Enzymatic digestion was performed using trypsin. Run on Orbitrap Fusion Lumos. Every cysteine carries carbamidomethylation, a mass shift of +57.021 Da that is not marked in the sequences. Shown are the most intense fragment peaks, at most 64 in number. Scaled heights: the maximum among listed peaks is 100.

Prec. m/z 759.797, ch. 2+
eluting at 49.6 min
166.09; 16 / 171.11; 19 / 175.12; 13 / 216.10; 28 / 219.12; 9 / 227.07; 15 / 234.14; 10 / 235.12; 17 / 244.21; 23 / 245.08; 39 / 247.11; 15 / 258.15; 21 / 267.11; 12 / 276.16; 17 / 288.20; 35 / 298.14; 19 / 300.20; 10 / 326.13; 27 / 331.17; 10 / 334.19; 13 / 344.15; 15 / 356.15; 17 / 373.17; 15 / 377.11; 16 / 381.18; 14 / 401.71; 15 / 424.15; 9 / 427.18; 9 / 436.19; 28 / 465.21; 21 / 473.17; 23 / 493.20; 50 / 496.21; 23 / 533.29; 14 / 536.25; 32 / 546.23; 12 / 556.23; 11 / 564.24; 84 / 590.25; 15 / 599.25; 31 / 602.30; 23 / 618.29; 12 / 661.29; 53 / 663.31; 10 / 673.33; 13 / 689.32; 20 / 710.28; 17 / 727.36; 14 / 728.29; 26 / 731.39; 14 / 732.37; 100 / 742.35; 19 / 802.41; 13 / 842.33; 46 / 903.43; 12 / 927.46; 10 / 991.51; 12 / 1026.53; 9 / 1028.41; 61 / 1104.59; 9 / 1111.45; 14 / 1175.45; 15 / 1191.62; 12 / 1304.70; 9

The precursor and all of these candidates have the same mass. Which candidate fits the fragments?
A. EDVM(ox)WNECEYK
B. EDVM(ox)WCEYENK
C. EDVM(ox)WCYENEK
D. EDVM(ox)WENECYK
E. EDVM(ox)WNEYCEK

E fits best.

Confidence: almost certain, 99%
Assigned peaks:
b2-H2O 227.07
b2 245.08
y2-H2O 258.15
y2 276.16
b3-H2O 326.13
b3 344.15
b4-CH4SO 427.18
y3 436.19
b4-H2O 473.17
y4 599.25
y5-H2O 710.28
y5 728.29
y6 842.33
y7 1028.41
y8-CH4SO 1111.45
y8 1175.45